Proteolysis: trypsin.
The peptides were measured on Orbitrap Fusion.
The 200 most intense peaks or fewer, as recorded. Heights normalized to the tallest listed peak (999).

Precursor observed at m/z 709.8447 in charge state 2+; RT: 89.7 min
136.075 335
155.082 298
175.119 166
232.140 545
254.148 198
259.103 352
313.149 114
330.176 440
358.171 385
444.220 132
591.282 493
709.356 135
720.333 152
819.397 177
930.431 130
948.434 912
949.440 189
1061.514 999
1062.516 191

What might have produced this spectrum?
1) GSNVIEVEFPDGR - probable

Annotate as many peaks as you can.
175.119  y1 +R
232.140  y2 +G
444.220  y4 +PD
591.282  y5 +F
720.333  y6 +E
819.397  y7 +V
948.434  y8 +E
1061.514  y9 +I
259.103  b3 +GSN
358.171  b4 +V
930.431  y8-18
330.176  a4
949.440  y8 iso1
1062.516  y9 iso1

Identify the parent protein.
S1-like domain-containing protein (CHLRE_03g155800v5, A8J7J8), residues 33 to 45.